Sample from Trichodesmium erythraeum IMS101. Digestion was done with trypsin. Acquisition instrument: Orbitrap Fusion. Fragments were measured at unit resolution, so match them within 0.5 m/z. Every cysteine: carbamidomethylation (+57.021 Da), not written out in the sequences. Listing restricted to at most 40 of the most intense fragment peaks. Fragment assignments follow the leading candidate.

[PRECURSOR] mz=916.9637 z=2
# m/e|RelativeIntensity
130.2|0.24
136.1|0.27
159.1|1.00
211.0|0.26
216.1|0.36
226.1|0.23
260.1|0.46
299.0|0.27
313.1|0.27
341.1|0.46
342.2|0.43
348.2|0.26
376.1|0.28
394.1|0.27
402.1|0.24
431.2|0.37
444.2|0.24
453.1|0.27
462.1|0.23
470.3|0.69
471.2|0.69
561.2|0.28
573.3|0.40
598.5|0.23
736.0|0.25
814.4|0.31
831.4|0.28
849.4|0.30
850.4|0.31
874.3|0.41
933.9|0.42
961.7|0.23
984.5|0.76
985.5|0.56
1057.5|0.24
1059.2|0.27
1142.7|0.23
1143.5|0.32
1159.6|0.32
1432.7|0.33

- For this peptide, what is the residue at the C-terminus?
  That is lysine (K).

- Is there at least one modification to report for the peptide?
  No, none.

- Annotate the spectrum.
  260.1 -> y2; 470.3 -> y4; 598.5 -> y5; 814.4 -> y7; 1057.5 -> y9; 216.1 -> b2; 402.1 -> b3; 130.2 -> y1-NH3; 453.1 -> y4-NH3; 471.2 -> b4-H2O; 159.1 -> immonium W

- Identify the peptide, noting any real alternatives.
  NTWSWTQDSEKPILK, 0.99

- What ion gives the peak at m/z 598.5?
  The ion y5 accounts for m/z 598.5: the last 5 residues (KPILK), charge 1+.

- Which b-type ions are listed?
  b2 and b3.